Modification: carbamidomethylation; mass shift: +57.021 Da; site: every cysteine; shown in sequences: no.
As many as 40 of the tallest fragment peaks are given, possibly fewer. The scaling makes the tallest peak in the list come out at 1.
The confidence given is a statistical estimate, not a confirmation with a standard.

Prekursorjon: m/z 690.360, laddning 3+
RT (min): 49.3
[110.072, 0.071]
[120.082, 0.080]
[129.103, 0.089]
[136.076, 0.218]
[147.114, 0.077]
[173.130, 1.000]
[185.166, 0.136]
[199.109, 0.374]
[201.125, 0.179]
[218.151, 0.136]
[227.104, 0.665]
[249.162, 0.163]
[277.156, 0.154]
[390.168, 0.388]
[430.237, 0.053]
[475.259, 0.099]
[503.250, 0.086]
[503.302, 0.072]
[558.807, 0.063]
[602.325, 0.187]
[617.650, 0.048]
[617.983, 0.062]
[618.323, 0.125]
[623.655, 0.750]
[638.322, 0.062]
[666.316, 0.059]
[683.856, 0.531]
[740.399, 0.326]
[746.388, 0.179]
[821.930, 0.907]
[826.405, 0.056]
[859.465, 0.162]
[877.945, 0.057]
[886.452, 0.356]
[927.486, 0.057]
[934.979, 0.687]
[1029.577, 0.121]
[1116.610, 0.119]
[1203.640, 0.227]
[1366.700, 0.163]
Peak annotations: {"147.114": "y1 +K", "218.151": "y2 +A", "503.302": "y4 +RE", "618.323": "y5 +D", "746.388": "y6 +Q", "859.465": "y7 +L", "430.237": "y7^2", "1029.577": "y9 +GL", "1116.610": "y10 +S", "558.807": "y10^2", "1203.640": "y11 +S", "602.325": "y11^2", "1366.700": "y12 +Y", "683.856": "y12^2", "740.399": "y13^2 +L", "821.930": "y14^2 +Y", "886.452": "y15^2 +E", "934.979": "y16^2 +P", "623.655": "y16^3", "201.125": "b2 +SL", "129.103": "y1-H2O", "877.945": "y15-NH3^2", "173.130": "a2", "199.109": "int. PE-CO", "227.104": "int. PE", "249.162": "int. YL-CO", "277.156": "int. YL", "390.168": "int. PEY", "503.250": "int. LPEY", "666.316": "int. PEYLY", "136.076": "imm(Y)"}
Candidate peptides:
- SLPEYLYSSGLLQDREAK [0.99]
Mods: none | Theoretical neutral mass: 2068.0477 Da | Protein's organism: Homo sapiens

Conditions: The sample originates from Homo sapiens. Digestion protease: trypsin. MS2 fragmentation method: HCD.